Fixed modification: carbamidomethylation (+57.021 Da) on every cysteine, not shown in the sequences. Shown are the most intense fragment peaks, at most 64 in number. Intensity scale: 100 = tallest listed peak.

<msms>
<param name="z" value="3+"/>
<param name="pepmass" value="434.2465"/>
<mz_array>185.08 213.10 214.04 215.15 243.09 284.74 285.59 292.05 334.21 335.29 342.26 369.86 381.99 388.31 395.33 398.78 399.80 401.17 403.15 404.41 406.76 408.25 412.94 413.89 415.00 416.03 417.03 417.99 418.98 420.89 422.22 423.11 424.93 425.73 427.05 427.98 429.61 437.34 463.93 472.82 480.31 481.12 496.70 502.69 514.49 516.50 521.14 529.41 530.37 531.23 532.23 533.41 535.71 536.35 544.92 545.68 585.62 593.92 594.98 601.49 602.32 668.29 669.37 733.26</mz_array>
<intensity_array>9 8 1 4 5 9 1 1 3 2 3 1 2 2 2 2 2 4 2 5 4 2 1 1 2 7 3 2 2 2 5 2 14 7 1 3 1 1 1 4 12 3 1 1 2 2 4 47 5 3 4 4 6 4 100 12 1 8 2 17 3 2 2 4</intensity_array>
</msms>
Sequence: VLEYLDARPPK (confident, 99%)
Formula: C60H97N15O17 | Calculated monoisotopic mass: 1299.7187 Da | Matched intensity: 54% | Bond coverage: 5 of 10 | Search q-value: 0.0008 | Protein match: Glutamate decarboxylase (KP509_34G036400, A0A8T2QKI9) | Neutral mass: 1299.718 Da | Order not fixed by the main ion series: E3-Y4, L5-D6, A7-P9, P10-K11
Assigned peaks: 544.92 (y9^2+) | 529.41 (b9^2+) | 601.49 (y10^2+) | 480.31 (y8^2+ or y4-NH3) | 284.74 (y5^2+) | 185.08 (a2) | 213.10 (b2) | 733.26 (b6) | 398.78 (y7^2+)

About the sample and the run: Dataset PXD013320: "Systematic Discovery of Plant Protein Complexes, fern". The origin of the sample is Ceratopteris richardii. Conditions of this sample: run type: fraction series; material: frond extract; extract: native extract, size exclusion chromatography. Protease used: trypsin. Analysis was carried out on Orbitrap Fusion. Fragment masses are of low resolution, good to about 0.5 m/z.